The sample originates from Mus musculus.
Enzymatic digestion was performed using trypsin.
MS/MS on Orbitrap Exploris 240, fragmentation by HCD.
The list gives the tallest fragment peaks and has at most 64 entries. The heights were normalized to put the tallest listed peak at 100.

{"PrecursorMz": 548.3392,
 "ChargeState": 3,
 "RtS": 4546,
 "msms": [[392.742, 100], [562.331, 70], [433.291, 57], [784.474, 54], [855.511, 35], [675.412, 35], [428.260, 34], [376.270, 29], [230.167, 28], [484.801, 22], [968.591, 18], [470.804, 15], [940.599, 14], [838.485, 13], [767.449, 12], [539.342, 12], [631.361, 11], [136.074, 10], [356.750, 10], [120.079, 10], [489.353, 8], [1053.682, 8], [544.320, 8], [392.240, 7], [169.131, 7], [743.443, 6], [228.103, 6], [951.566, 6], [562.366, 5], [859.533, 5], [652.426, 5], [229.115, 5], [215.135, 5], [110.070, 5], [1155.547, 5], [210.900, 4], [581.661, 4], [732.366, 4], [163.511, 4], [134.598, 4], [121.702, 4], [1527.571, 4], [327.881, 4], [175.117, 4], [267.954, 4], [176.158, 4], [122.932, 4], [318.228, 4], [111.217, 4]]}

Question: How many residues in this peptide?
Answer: 11 residues.

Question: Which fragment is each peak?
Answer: 376.270 is y1, 433.291 is y2, 562.331 is y3, 675.412 is y4, 859.533 is y6, 784.474 is b5, 392.742 is b5++, 855.511 is b6, 428.260 is b6++, 968.591 is b7, 484.801 is b7++, 544.320 is y3-H2O, 539.342 is b3-NH3, 652.426 is b4-NH3, 767.449 is b5-NH3, 838.485 is b6-NH3, 951.566 is b7-NH3, 940.599 is a7, 229.115 is LD internal, 230.167 is tag ion

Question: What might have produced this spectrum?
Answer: [+229.1629]-RAVLDALLEGK[+229.1629]
Probability correct: 99%
Could also be: none close

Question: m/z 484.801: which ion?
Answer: That peak, m/z 484.801, is b7++: the first 7 residues (RAVLDAL), charge 2+.